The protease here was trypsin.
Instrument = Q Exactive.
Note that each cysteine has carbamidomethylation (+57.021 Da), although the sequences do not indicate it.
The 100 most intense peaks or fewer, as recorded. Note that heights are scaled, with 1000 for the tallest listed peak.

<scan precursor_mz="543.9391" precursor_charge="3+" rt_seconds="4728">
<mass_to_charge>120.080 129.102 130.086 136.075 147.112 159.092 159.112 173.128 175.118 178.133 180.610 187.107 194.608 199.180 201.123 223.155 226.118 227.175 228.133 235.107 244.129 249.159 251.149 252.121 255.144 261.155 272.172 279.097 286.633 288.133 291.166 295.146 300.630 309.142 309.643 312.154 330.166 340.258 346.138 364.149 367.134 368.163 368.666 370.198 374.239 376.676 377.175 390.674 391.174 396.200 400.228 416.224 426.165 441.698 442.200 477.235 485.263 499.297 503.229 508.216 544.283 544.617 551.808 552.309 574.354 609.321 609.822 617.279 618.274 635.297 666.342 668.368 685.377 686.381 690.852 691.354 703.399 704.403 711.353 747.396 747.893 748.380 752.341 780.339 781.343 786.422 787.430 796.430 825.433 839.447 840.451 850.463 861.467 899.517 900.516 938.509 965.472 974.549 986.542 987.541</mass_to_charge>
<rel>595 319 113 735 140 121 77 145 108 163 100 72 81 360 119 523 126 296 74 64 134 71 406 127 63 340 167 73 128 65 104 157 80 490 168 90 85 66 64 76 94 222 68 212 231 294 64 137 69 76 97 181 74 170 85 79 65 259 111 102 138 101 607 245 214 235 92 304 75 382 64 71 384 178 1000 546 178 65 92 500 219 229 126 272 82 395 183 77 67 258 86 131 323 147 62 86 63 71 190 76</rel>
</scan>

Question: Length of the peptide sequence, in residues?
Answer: It contains 13 residues.

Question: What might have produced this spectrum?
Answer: HIHDNYFESLINK
ID confidence: 99%

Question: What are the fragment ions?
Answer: imm. F at 120.080 | y1-H2O at 129.102 | y1-NH3 at 130.086 | imm. Y at 136.075 | y1 at 147.112 | b3^2 at 194.608 | a2 at 223.155 | y2-NH3 at 244.129 | b2 at 251.149 | b4^2 at 252.121 | y2 at 261.155 | b5-NH3^2 at 300.630 | b5^2 at 309.142 | b5^2 isotope at 309.643 | int(ESL-H2O) at 312.154 | int(ESL) at 330.166 | int(FES-H2O) at 346.138 | int(FES) at 364.149 | int(HDN) at 367.134 | b3-H2O at 370.198 | y3 at 374.239 | b6^2 at 390.674 | b6^2 isotope at 391.174 | int(FESL) at 477.235 | y5 at 574.354 | b5 at 617.279 | y6 at 703.399 | y6 isotope at 704.403 | a6 at 752.341 | b6 at 780.339 | b6 isotope at 781.343 | y7 at 850.463

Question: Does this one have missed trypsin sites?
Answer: No.